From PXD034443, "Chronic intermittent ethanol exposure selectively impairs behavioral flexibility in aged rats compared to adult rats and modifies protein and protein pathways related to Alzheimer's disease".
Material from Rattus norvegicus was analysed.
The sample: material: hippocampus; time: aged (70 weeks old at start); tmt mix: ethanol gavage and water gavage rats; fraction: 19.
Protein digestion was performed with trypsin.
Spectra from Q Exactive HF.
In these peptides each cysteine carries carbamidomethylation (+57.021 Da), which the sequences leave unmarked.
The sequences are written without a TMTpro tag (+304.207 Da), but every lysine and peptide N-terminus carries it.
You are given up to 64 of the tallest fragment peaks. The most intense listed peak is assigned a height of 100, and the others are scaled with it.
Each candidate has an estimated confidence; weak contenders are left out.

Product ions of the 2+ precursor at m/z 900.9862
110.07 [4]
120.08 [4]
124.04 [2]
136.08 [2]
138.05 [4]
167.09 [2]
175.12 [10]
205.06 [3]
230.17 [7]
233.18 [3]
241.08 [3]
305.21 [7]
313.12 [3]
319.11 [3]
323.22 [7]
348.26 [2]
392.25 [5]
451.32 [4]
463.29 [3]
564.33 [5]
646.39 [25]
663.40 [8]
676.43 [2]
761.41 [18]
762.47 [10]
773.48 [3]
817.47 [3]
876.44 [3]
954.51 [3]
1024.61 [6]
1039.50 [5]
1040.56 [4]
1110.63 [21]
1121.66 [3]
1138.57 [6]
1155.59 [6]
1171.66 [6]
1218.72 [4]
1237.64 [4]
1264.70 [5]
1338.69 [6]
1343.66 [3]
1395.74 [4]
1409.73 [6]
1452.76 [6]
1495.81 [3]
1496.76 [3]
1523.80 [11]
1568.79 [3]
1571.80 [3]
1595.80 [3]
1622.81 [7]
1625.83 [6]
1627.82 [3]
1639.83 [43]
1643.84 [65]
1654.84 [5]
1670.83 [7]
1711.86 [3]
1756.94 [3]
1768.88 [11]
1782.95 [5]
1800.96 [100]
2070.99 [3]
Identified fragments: 175.12 = y1+, 646.39 = y6+, 761.41 = y7+, 876.44 = y8+, 1039.50 = y9+, 1138.57 = y10+, 1237.64 = y11+, 1338.69 = y12+, 1409.73 = y13+, 392.25 = b1+, 463.29 = b2+, 564.33 = b3+, 663.40 = b4+, 762.47 = b5+, 1040.56 = b7+, 1155.59 = b8+, 1343.66 = b10+, 1800.96 = precursor+, 136.08 = immonium Y, 305.21 = cleaved tag
Possible identities:
1. SATVVYDDSTGLIR - 99%
Precursor error: -0.6 ppm
Source protein: Glutamate receptor ionotropic, kainate 3 (Grik3, P42264)
Position in protein: 174-187
Protein's organism: Rattus norvegicus
Residues whose order the peaks leave open: S9-T10, G11-I13